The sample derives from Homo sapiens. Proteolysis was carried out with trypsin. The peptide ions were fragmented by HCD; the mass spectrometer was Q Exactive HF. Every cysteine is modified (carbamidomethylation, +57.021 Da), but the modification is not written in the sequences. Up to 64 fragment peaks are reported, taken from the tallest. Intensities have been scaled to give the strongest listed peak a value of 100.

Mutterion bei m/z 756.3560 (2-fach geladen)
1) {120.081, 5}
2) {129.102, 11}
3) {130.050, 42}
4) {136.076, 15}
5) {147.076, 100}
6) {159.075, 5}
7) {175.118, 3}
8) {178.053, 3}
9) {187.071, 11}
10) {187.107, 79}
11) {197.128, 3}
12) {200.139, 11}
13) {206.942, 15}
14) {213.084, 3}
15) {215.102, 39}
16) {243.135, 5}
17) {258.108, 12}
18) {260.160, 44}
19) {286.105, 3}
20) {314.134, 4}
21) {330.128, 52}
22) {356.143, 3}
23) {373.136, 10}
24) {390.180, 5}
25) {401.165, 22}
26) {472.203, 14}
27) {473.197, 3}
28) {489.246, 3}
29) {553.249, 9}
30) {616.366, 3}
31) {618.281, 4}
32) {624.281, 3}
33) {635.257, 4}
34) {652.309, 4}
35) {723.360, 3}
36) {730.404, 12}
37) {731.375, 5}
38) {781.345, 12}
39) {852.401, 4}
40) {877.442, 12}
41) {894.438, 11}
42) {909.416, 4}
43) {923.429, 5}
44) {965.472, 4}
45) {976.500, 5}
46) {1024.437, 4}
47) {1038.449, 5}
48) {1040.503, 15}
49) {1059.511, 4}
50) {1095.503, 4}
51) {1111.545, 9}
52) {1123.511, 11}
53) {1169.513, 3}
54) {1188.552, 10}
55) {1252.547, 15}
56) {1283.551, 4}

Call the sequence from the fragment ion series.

The neutral mass is 1510.697 Da for the 2+ precursor at m/z 756.3560.

The y series is read from the C-terminus and starts from water plus a proton (19.018):
y1 147.076: +128.058 = Q
y2 260.160: +113.084 = L/I
y ion 616.366: +356.206 = an unread stretch
y ion 730.404: +114.038 = N
y ion 877.442: +147.038 = M(+15.99)
y ion 1040.503: +163.061 = Y
y ion 1111.545: +71.042 = A
Taking the last y ion from MH+ leaves 400.16 = an unread stretch

The b-ion series, read from the N-terminus, with a start of 1.007 (one proton):
b2 215.102: +214.095 = a gap that may be D + V (this step gives no order)
b3 330.128: +115.026 = D
b4 401.165: +71.037 = A
b5 472.203: +71.038 = A
b ion 1024.437: +552.234 = an unread stretch
b ion 1123.511: +99.074 = V
b ion 1252.547: +129.036 = E
How far from the last b ion to MH+ minus water? 241.15 = a gap that may be L/I + Q (this step gives no order)

Between the cleavages of b 1024.437 and y 616.366, by the precursor mass: 128.09 = K

From these steps alone: [214.095]DAAYM[Oxidation]NKVELQ. L stands for leucine or isoleucine, which have the same mass.

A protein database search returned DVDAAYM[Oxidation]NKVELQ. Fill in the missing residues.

DV weighs 214.095, for the gap of 214.095.
The peptide's calculated mass is 1510.697 Da.

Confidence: 0.99
Labelled peaks: 130.050 (y1-NH3); 136.076 (imm Y); 147.076 (y1); 159.075 (int. DA-CO); 187.071 (int. DA); 187.107 (a2); 215.102 (b2); 243.135 (y2-NH3); 258.108 (int. DAA); 260.160 (y2); 330.128 (b3); 390.180 (int. M[Oxidation]NK); 401.165 (b4); 472.203 (b5); 489.246 (int. M[Oxidation]NKV); 553.249 (b10-H2O²⁺); 616.366 (y5); 730.404 (y6); 877.442 (y7); 1024.437 (b9); 1040.503 (y8); 1059.511 (b10-CH4SO); 1111.545 (y9); 1123.511 (b10); 1188.552 (b11-CH4SO); 1252.547 (b11)